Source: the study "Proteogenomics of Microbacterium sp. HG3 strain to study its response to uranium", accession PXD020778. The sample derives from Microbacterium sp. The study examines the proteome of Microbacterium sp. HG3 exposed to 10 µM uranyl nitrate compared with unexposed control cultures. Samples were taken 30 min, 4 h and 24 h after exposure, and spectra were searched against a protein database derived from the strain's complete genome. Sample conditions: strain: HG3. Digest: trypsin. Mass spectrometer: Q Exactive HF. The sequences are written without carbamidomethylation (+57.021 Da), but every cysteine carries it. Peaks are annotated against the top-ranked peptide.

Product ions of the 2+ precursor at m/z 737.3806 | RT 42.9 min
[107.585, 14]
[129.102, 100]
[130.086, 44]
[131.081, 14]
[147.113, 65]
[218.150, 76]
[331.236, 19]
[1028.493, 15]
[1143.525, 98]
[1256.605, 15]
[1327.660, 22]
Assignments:
mz,ion
147.113,y1
218.150,y2
331.236,y3
1028.493,b10
1143.525,b11
1256.605,b12
1327.660,b13
129.102,y1-18
130.086,y1-17
131.081,a2
Peptide call: SADDLRAEAVDIAK
Assignment confidence: very likely, 90%
PTMs: none; Chemical formula: C61H104N18O24; Matched intensity: 97%; Observed mass: 1472.747 Da